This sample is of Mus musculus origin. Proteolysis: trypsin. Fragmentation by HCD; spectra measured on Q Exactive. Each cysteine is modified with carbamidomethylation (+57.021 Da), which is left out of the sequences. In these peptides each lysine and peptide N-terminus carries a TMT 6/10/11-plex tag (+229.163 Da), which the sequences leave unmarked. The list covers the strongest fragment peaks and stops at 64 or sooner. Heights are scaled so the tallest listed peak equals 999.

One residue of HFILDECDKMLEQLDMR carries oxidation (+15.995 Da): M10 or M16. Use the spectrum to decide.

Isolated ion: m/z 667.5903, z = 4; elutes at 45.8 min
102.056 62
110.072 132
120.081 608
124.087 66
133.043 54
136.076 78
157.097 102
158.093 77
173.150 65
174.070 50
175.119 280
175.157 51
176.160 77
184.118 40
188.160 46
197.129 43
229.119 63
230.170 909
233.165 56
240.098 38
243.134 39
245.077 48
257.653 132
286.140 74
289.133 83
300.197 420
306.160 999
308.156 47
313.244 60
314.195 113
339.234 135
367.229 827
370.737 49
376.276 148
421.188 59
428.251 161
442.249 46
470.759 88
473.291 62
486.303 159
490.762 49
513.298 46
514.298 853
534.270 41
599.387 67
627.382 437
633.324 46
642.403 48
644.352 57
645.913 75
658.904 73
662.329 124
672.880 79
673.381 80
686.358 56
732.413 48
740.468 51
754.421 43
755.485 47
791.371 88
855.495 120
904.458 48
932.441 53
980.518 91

The site is M10, that is, HFILDECDKM[Oxidation]LEQLDMR. What is seen for y2 at 306.160, y5 at 662.329 and y6 at 791.371 fits M10 and does not fit M16.

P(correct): 99%
Annotated peaks: y2 = 306.160, cleaved tag = 230.170, b2 = 514.298, b1 = 367.229, imm(F) = 120.081, b3 = 627.382, y1 = 175.119, b5²⁺ = 428.251, a2 = 486.303, a1 = 339.234, imm(H) = 110.072, b2²⁺ = 257.653, y5 = 662.329, b5 = 855.495, b3²⁺ = 314.195, y6 = 791.371, y2-NH3 = 289.133, y1-NH3 = 158.093, a3 = 599.387, internal-LD = 229.119, internal-DK = 473.291, imm(E) = 102.056, y3 = 421.188, imm(C(cam)) = 133.043, b4 = 740.468, b4²⁺ = 370.737, y7 = 904.458, internal-DE = 245.077, internal-CDK = 633.324, y4 = 534.270, b1²⁺ = 184.118, internal-LE = 243.134